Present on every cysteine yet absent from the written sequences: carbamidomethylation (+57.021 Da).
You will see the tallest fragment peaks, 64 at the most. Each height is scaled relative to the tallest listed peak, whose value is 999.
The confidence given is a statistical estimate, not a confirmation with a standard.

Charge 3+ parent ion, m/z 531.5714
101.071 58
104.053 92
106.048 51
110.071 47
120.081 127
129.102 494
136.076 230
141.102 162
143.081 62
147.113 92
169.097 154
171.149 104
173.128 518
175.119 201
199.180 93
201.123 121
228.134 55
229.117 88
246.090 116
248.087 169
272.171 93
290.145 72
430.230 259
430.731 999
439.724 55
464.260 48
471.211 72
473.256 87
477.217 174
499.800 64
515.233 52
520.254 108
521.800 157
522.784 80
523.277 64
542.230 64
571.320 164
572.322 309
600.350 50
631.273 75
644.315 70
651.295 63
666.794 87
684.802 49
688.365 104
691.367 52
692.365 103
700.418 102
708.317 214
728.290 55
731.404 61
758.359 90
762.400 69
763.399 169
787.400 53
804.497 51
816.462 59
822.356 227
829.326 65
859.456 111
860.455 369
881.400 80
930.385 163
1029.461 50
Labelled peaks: 104.053 = Imm-M | 110.071 = Imm-H | 136.076 = Imm-Y | 175.119 = y(1) | 290.145 = y(2) | 477.217 = y(13)^3 | 515.233 = y(9)^2 | 542.230 = y(4) | 631.273 = y(11)^2 | 666.794 = y(12)^2 | 728.290 = y(6) | 930.385 = y(8) | 1029.461 = y(9)
Top candidate: YPATMVTTADHDDR, probability 90%
Mods: none | Elemental formula: C66H101N19O25S | Monoisotopic mass: 1591.6937 Da | Precursor error: -0.8 ppm | Explained intensity: 16% | Cleavages seen: 9 of 13 | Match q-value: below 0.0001 | Observed mass: 1591.692 Da

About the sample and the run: The proteins were cleaved with trypsin. Instrument: Orbitrap Exploris 480, HCD.